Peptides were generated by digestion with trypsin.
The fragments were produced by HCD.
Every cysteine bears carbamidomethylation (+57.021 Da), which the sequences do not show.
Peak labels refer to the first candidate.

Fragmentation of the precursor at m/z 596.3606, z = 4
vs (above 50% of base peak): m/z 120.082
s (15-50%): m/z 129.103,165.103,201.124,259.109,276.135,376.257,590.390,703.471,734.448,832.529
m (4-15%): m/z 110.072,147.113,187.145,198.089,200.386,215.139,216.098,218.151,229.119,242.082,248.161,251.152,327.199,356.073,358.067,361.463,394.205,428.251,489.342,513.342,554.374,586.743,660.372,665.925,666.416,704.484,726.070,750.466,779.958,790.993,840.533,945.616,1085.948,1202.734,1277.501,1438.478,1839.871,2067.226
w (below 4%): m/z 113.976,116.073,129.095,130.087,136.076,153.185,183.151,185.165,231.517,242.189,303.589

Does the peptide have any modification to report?
Modifications to report: none.

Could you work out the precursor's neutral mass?
That works out to 2381.413 Da: (m/z − 1.00728) × 4.

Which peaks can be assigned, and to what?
{"147.113": "y1 +K", "248.161": "y2 +T", "376.257": "y3 +K", "489.342": "y4 +L", "590.390": "y5 +T", "703.471": "y6 +I", "832.529": "y7 +E", "945.616": "y8 +L", "1202.734": "y11 +SGL", "665.925": "y12²⁺ +K", "734.448": "y13²⁺ +H", "790.993": "y14²⁺ +L", "840.533": "y15²⁺ +V", "276.135": "b2 +FQ", "129.103": "y1-H2O", "130.087": "y1-NH3", "116.073": "y2-NH3²⁺", "259.109": "b2-NH3", "187.145": "int(TL-CO)", "198.089": "int(NT-H2O)", "215.139": "int(TL)", "216.098": "int(NT)", "242.189": "int(LK)", "251.152": "int(LH)", "428.251": "int(NTLV)", "110.072": "H immonium", "120.082": "F immonium"}

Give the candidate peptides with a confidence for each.
FQNTLVVLHKSGLLEITLKTK (99%)

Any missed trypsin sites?
Yes: after K10 and K19 (2 in all).

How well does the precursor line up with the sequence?
The calculated m/z is 596.3584, so the error is +3.6 ppm.